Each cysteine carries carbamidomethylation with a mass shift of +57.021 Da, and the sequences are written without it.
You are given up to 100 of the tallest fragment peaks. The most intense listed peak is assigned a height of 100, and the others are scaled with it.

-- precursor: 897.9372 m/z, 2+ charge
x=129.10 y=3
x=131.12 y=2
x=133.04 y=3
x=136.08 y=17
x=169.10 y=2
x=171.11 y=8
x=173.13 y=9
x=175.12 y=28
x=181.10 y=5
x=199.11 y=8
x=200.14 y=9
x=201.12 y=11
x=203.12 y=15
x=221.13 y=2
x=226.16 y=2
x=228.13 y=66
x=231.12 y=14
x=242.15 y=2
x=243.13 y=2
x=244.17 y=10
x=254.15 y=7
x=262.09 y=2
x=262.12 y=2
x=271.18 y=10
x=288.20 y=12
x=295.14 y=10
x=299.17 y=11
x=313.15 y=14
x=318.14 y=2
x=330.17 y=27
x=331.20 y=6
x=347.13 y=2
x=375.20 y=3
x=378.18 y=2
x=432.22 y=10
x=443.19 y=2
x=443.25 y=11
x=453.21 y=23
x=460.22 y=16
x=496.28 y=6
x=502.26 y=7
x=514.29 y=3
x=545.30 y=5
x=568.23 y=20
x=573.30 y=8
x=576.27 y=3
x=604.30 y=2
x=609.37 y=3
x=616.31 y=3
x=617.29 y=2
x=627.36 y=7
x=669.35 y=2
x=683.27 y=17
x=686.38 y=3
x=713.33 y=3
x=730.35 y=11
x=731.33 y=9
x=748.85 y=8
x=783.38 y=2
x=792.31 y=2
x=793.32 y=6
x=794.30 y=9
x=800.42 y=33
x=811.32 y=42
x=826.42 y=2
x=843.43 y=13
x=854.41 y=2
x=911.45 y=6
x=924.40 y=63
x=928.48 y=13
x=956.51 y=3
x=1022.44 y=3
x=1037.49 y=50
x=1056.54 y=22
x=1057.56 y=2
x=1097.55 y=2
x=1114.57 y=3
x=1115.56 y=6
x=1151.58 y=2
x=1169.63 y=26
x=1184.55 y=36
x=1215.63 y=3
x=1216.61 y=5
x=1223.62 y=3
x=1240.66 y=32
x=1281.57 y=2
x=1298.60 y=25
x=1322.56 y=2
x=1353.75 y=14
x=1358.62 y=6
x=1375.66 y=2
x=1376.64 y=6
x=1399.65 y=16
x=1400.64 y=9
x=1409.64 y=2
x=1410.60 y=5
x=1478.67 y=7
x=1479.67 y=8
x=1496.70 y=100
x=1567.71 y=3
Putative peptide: GGLAPTNFLIQDDYDR
Probability: 0.99
Mods: none
Cleavages seen: 12 of 15
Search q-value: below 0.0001
Source protein: Branched-chain-amino-acid aminotransferase (IGS65_002285, A0AAX1K3V3)
Species: Streptococcus mutans
Observed mass: 1793.860 Da
Marked peaks:
- y1+ +R, 175.12
- y3+ +YD, 453.21
- y4+ +D, 568.23
- y5+ +D, 683.27
- y6+ +Q, 811.32
- y7+ +I, 924.40
- y8+ +L, 1037.49
- y9+ +F, 1184.55
- y10+ +N, 1298.60
- y11+ +T, 1399.65
- y12+ +P, 1496.70
- y12++, 748.85
- b3+ +GGL, 228.13
- b4+ +A, 299.17
- y6-H2O+, 793.32
- y6-NH3+, 794.30
- y10-NH3+, 1281.57
- y12-H2O+, 1478.67
- y12-NH3+, 1479.67
- a3+, 200.14
- a4+, 271.18
- internal-AP, 169.10
- internal-GL, 171.11
- internal-PT-H2O, 181.10
- internal-PT, 199.11
- internal-IQ, 242.15
- internal-PTN-H2O, 295.14
- internal-PTN, 313.15
- internal-NFL, 375.20
- internal-PTNF, 460.22
- internal-PTNFL, 573.30
- imm Y, 136.08
Probable co-eluting peptide: SLEIIALQQPVSNDLR [z=2] - b2+ 201.12, y2+ 288.20, b3+ 330.17, b4+ 443.25, y7+ 800.42, y8+ 928.48, y9+ 1056.54, y10+ 1169.63, y11+ 1240.66, y12+ 1353.75

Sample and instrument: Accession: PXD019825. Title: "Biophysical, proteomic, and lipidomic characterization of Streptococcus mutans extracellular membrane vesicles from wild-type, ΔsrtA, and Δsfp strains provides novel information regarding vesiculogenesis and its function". Species sampled: Streptococcus mutans serotype C. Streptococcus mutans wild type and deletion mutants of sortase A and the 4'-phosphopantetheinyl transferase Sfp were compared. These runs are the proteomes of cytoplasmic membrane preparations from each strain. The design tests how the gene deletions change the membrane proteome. Sample conditions: material: cytoplasmic membrane; medium: Terleckyj defined medium; genotype: sfp deletion. Enzyme: trypsin. Acquisition was done on Q Exactive HF.